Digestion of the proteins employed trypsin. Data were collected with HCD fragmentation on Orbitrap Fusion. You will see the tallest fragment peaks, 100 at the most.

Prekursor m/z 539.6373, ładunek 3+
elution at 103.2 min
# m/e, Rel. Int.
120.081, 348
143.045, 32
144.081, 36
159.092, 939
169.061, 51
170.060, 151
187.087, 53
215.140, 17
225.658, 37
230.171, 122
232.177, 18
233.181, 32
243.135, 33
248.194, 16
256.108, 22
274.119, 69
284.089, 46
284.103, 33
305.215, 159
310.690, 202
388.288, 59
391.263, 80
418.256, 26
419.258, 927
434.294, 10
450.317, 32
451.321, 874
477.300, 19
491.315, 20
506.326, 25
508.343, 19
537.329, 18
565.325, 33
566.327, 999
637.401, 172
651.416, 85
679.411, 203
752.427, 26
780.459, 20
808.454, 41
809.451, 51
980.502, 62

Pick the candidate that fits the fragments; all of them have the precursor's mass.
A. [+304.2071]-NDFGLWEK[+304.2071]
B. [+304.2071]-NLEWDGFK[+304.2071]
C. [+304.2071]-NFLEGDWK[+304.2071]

C

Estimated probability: 0.99
Fragment annotation:
m/z 451.321: y1+
m/z 637.401: y2+
m/z 752.427: y3+
m/z 809.451: y4+
m/z 419.258: b1+
m/z 566.327: b2+
m/z 679.411: b3+
m/z 808.454: b4+
m/z 980.502: b6+
m/z 434.294: y1-NH3+
m/z 310.690: y2-NH3++
m/z 391.263: a1+
m/z 651.416: a3+
m/z 780.459: a4+
m/z 215.140: LE-CO internal
m/z 243.135: LE internal
m/z 120.081: immonium F
m/z 159.092: immonium W
m/z 305.215: cleaved tag